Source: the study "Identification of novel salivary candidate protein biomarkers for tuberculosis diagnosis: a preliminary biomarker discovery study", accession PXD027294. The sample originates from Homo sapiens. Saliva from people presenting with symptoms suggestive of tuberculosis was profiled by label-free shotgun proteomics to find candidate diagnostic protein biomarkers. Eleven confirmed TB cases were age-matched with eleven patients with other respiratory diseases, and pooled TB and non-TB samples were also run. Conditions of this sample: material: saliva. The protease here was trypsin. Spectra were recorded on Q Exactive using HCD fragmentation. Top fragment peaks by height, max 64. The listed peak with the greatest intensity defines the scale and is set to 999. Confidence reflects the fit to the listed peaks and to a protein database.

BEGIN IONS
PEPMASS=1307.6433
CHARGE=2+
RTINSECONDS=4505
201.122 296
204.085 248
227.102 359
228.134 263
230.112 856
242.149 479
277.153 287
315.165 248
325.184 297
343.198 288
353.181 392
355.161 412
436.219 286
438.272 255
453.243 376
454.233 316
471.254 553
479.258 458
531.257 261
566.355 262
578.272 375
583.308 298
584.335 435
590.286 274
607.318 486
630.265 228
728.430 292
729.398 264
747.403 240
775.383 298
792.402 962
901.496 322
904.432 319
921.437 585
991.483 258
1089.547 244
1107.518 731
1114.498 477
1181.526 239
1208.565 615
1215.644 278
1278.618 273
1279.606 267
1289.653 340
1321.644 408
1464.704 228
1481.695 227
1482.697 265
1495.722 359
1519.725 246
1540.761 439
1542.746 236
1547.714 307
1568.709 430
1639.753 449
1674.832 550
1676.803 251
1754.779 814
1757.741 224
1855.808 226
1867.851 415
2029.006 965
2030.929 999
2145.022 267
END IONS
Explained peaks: y4 at 479.258, y5 at 607.318, y7 at 792.402, y8 at 921.437, y9 at 1107.518, y10 at 1208.565, y11 at 1321.644, y12 at 1481.695, y13 at 1568.709, y14 at 1639.753, y15 at 1754.779, y16 at 1867.851, y17 at 2030.929, b2 at 230.112, b3 at 343.198, b5 at 471.254, b6 at 584.335, b7 at 747.403, y3-NH3 at 315.165, y5-NH3 at 590.286, y7-NH3 at 775.383, b3-H2O at 325.184, b5-H2O at 453.243, b5-NH3 at 454.233, b7-H2O at 729.398, b15-NH3 at 1676.803, int. QL at 242.149, int. IY at 277.153, y12 isotope at 1482.697
Sequence: TQLGAIYIDASC[Carbamidomethyl]LTWEGQQFQGK
Estimated probability: 90%
Competing matches: none
Mods: carbamidomethylation on C12; Elemental formula: C116H176N30O37S; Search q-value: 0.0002; Protein's organism: Homo sapiens